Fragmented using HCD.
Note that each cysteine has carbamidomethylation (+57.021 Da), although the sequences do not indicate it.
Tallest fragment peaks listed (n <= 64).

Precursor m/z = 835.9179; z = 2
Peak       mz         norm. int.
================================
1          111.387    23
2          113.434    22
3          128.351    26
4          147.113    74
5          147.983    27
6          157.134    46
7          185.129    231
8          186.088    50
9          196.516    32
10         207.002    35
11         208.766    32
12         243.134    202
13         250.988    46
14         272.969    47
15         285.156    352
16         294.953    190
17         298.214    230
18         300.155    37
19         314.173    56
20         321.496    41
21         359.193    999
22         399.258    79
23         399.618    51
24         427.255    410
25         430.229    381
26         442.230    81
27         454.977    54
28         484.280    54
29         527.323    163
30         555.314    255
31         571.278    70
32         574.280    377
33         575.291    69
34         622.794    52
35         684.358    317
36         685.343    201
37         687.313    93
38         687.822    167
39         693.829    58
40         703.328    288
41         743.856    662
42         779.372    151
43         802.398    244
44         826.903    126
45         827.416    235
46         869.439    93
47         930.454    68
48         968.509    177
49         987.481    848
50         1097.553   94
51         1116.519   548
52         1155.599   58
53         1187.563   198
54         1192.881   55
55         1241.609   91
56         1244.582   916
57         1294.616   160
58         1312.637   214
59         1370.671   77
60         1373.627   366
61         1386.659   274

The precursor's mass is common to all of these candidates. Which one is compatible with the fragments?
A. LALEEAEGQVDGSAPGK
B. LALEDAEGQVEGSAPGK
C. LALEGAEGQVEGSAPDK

(C)
Matched b and y fragment ions: 10 for A, 10 for B and 27 for C.

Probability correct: 99%
Peak annotations: 147.11: y1 | 157.13: a2 | 185.13: b2 | 186.09: internal GQ | 243.13: internal LE | 285.16: internal GQV | 298.21: b3 | 300.16: internal LEG | 314.17: internal ALE | 359.19: y3 | 399.26: a4 | 427.26: b4 | 430.23: y4 | 484.28: b5 | 527.32: a6 | 555.31: b6 | 574.28: y6 | 622.79: y13 2+ | 684.36: b7 | 687.31: y14 2+ | 703.33: y7 | 743.86: y15 2+ | 779.37: y16 2+ | 802.40: y8 | 826.90: prec-H2O 2+ | 827.42: prec-NH3 2+ | 869.44: b9 | 930.45: y9 | 968.51: b10 | 987.48: y10 | 1097.55: b11 | 1116.52: y11 | 1187.56: y12 | 1241.61: b13 | 1244.58: y13 | 1294.62: b14-H2O | 1312.64: b14 | 1373.63: y14